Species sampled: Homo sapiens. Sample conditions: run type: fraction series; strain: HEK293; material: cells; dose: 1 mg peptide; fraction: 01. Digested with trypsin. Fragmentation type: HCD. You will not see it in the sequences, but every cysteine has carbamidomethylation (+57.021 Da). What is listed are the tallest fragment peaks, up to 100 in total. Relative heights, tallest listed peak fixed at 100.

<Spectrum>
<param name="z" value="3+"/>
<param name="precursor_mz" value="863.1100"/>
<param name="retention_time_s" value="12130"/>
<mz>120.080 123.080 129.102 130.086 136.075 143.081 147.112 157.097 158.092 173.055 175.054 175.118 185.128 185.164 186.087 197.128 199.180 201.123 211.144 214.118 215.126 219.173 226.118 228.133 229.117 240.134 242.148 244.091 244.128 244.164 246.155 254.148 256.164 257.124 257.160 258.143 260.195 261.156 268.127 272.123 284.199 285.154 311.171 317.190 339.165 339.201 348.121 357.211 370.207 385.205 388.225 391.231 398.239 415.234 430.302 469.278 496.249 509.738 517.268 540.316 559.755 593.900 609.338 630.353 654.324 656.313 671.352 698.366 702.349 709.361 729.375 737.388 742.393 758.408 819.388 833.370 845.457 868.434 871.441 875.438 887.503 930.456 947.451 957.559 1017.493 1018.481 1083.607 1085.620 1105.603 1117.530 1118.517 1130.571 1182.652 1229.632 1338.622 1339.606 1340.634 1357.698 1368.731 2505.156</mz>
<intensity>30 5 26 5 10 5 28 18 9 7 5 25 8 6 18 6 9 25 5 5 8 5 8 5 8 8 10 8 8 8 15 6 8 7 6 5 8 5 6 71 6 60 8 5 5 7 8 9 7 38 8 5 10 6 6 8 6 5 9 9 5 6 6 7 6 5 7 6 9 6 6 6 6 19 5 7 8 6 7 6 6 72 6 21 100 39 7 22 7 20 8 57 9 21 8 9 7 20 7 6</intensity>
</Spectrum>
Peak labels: 175.118 (y(1) +R); 246.155 (y(2) +A); 317.190 (y(3) +A); 388.225 (y(4) +A); 517.268 (y(5) +E); 630.353 (y(6) +L); 758.408 (y(7) +Q); 930.456 (y(9) +GD); 1017.493 (y(10) +S); 1130.571 (y(11) +L); 1229.632 (y(12) +V); 1357.698 (y(13) +Q); 186.087 (b(2) +NA); 285.154 (b(3) +V); 398.239 (b(4) +L); 469.278 (b(5) +A); 540.316 (b(6) +A); 671.352 (b(7) +M); 742.393 (b(8) +A); 871.441 (b(9) +E); 1018.481 (b(10) +M[+15.9949]); 1117.530 (b(11) +V); 268.127 (b(3)-NH3); 654.324 (b(7)-NH3); 158.092 (a(2)); 257.160 (a(3)); 143.081 (internal-AA); 173.055 (internal-GD); 185.128 (internal-LA); 201.123 (internal-LS); 214.118 (internal-AAA); 228.133 (internal-QV); 240.134 (internal-LSG-H2O); 242.148 (internal-LQ); 244.091 (internal-DQ); 256.164 (internal-LAA); 258.143 (internal-LSG); 272.123 (internal-EAA); 348.121 (internal-AEM[+15.9949]); 357.211 (internal-VLSG); 385.205 (internal-LEAA)
Rank 1: NAVLAAMAEM[+15.9949]VLQVLSGDQLEAAAR
Assignment confidence: near certain, 99%
Lower-ranked matches: none in contention
Modified residues: oxidation on M10
Calculated mass: 2586.3146 Da
Error: -2.5 ppm
Matched intensity: 61%
Bonds covered: 22 of 24
Neutral mass: 2586.308 Da
Order not fixed by the main ion series: N1-A2, G17-D18